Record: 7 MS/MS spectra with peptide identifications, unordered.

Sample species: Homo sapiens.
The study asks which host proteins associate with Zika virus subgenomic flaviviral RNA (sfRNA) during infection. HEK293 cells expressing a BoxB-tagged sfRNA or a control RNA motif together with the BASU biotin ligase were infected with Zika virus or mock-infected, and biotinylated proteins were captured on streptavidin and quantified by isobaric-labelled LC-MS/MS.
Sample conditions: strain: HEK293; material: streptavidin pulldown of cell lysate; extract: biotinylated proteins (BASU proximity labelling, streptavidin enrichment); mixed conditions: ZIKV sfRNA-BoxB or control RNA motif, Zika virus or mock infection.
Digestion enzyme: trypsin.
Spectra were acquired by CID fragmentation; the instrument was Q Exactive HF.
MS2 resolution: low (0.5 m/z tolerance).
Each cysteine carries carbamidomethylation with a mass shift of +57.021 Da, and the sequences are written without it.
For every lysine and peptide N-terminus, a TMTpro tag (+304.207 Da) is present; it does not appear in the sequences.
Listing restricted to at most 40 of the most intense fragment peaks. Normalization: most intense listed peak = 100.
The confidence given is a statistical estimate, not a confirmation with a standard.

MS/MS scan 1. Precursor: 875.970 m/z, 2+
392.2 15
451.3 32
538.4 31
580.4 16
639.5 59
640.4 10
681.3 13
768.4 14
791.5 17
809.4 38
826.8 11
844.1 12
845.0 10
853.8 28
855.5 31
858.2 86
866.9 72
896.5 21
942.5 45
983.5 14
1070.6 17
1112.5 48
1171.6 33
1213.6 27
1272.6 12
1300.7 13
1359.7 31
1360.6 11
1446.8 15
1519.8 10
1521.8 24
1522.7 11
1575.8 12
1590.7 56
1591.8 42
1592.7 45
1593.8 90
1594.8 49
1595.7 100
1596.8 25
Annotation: y2 +SK (538.4); y3 +T (639.5); y4 +E (768.4); y5 +S (855.5); y6 +S (942.5); y7 +Q (1070.6); y8 +T (1171.6); y9 +T (1272.6); y10 +S (1359.7); b1 +S (392.2); b3 +ST (580.4); b4 +T (681.3); b5 +Q (809.4); b6 +S (896.5); b7 +S (983.5); b8 +E (1112.5); b9 +T (1213.6); b10 +S (1300.7); b5-H2O (791.5); a2 or y1 (451.3); precursor-H2O^2+ (866.9); y3 M+1 (640.4); y10 M+1 (1360.6)
Peptide candidates:
  SSTTQSSETSK | high, 99%
Share of listed intensity explained: 50% | Source protein: Phospholipase DDHD1 (DDHD1, Q8NEL9) | Residues: 768-778 | Residues the ladder does not order: none

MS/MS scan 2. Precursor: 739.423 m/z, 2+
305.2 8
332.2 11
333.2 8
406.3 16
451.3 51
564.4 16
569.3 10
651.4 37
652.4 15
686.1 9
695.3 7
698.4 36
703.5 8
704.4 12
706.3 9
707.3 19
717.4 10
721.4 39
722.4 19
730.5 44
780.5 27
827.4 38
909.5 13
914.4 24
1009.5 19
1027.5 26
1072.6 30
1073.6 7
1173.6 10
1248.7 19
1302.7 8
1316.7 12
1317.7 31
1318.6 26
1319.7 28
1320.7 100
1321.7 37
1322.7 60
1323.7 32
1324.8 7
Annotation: y1 +K (451.3); y2 +I (564.4); y3 +S (651.4); y4 +E (780.5); y5 +E (909.5); y6 +Y (1072.6); b1 +T (406.3); b2 +Y (569.3); b3 +E (698.4); b4 +E (827.4); b5 +S (914.4); b6 +I (1027.5); b6-H2O (1009.5); precursor-H2O^2+ (730.5); y3 M+1 (652.4); y6 M+1 (1073.6)
Peptide candidates:
  TYEESIK | high, 99%
Share of listed intensity explained: 44% | Source protein: Sentrin-specific protease 6 (SENP6, Q9GZR1) | Residues: 598-604 | Residues the ladder does not order: none

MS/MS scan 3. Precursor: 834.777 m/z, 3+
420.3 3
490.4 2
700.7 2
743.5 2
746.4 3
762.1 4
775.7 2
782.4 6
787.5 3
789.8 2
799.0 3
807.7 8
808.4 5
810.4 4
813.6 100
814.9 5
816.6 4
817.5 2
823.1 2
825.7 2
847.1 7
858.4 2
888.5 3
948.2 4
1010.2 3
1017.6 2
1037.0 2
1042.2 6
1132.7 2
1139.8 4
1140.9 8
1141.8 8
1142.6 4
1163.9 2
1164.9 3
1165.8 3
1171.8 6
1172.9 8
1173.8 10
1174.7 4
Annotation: y7 (787.5); y8 +T (888.5); y9 +E (1017.6); y12^2+ +NKE (847.1); y15^2+ +M[Oxidation]QD (1042.2); b1 +D (420.3); b4 +M[Oxidation]QD (810.4); b8^2+ (807.7); b9^2+ +T (858.4); b12^2+ +PLF (1037.0); b15^2+ +LAA (1164.9)
Peptide candidates:
  DM[Oxidation]QDNKEETPLFLAAR | fairly high, 90%
Share of listed intensity explained: 17% | Source protein: Neurogenic locus notch homolog protein 2 (NOTCH2, Q04721) | Residues: 2004-2019 | Residues the ladder does not order: M2-D4, N5-E7, P10-F12, L13-A15

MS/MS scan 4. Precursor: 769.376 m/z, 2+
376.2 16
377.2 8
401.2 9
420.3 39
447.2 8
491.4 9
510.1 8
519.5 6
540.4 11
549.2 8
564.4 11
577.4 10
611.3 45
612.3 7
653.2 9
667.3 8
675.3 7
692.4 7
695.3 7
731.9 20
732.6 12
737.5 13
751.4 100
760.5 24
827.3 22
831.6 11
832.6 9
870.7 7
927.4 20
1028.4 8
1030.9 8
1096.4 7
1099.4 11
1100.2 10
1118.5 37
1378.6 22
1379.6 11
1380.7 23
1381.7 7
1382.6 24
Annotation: y5 (611.3); y10 (1118.5); b1 +D (420.3); b6 (927.4); b7 +T (1028.4); b8 +A (1099.4); b2-H2O (549.2); precursor-H2O^2+ (760.5); y5 M+1 (612.3)
Peptide candidates:
  DFSSGETATYR | fairly high, 90%
Share of listed intensity explained: 31% | Source protein: Tyrosine-protein phosphatase non-receptor type 13 (PTPN13, Q12923) | Residues: 312-322 | Residues the ladder does not order: F2-E6, T9-R11

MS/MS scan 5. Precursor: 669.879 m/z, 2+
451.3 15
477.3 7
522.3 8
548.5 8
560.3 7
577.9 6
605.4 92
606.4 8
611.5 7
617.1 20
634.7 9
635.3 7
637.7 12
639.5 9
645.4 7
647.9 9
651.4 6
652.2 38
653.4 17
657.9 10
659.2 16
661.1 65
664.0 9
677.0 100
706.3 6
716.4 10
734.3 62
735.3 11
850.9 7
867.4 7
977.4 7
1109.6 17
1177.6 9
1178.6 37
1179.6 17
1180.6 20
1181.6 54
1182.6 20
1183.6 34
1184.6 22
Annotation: y1 +K (451.3); y3 +PG (605.4); y7 (977.4); a5 (706.3); b5-H2O or y4-H2O (716.4); y4 or b5 (734.3); precursor-H2O^2+ (661.1); y3 M+1 (606.4)
Peptide candidates:
  GGGEEPGK | high, 98%
Share of listed intensity explained: 32% | Source protein: Protein lin-28 homolog B (LIN28B, Q6ZN17) | Residues: 9-16 | Residues the ladder does not order: G2-E5, P6-G7

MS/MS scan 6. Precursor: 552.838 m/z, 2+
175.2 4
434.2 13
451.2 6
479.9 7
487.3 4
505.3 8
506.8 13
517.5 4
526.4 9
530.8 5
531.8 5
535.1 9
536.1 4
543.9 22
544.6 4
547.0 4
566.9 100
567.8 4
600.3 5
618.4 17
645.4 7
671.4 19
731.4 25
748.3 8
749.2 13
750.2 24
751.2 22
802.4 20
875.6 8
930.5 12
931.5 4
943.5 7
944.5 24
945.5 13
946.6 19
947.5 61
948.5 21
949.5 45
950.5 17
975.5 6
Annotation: y1 +R (175.2); y6 (671.4); b1 +E (434.2); b2 +A (505.3); b3 +L (618.4); b4 +L (731.4); b5 +A (802.4); b6 +Q (930.5); precursor-H2O^2+ (543.9); b6 M+1 (931.5)
Peptide candidates:
  EALLAQR | high, 99%
Share of listed intensity explained: 23% | Source protein: A-kinase anchor protein 13 (AKAP13, Q12802) | Residues: 2616-2622 | Residues the ladder does not order: none

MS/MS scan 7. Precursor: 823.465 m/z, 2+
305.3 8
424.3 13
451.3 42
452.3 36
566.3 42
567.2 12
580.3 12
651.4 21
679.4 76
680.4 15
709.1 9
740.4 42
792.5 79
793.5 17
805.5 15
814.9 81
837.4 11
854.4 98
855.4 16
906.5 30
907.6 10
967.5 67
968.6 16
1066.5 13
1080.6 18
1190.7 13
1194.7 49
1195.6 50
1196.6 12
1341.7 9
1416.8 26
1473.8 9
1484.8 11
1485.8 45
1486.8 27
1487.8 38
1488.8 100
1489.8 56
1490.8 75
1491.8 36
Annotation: y1 +K (451.3); y2 +E (580.3); y3 +C (740.4); y4 +N (854.4); y5 +I (967.5); y6 +I (1080.6); y7 +N (1194.7); b2 +FN (566.3); b3 +I (679.4); b4 +I (792.5); b5 +N (906.5); b6 +C (1066.5); b7 +E (1195.6); y4-NH3 (837.4); a1 (424.3); a3 (651.4); precursor-H2O^2+ (814.9); b2 M+1 (567.2); b3 M+1 (680.4); b4 M+1 (793.5); y4 M+1 (855.4); b5 M+1 (907.6); y5 M+1 (968.6); b7 M+1 (1196.6)
Peptide candidates:
  FNIINCEK | high, 99%
Share of listed intensity explained: 62% | Residues the ladder does not order: none